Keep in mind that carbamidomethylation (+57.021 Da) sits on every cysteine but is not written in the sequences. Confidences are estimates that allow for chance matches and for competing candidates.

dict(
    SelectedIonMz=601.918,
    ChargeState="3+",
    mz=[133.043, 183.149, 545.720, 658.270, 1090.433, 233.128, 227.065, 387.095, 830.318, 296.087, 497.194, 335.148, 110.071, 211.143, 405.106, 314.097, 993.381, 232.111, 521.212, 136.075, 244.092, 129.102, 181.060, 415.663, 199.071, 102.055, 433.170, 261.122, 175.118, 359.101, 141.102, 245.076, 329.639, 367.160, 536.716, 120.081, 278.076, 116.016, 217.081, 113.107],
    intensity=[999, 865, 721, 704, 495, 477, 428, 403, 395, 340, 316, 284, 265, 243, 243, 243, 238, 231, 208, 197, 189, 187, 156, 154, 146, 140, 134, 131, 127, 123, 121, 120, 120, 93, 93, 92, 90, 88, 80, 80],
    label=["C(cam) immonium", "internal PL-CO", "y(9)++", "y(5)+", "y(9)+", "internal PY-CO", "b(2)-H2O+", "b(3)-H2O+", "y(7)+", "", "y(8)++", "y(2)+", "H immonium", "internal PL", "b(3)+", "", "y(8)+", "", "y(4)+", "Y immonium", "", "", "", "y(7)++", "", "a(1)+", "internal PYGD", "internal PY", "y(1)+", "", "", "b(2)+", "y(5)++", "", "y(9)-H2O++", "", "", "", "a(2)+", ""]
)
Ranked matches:
1. EDCVPLPYGDHGECR 0.99
PTMs: only the fixed ones
Formula: C74H110N22O27S2
Monoisotopic mass: 1802.7352 Da
Intensity explained: 80%
Backbone bonds with an ion: 9 of 14
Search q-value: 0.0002
Observed mass: 1802.732 Da
Stretches of unproven order: E1-D2, V4-L6, G9-D10, G12-E13

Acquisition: The sample comes from Rattus norvegicus. Conditions of this sample: method: nanoLC-MS/MS, data-dependent acquisition, label-free. Cleaved with trypsin.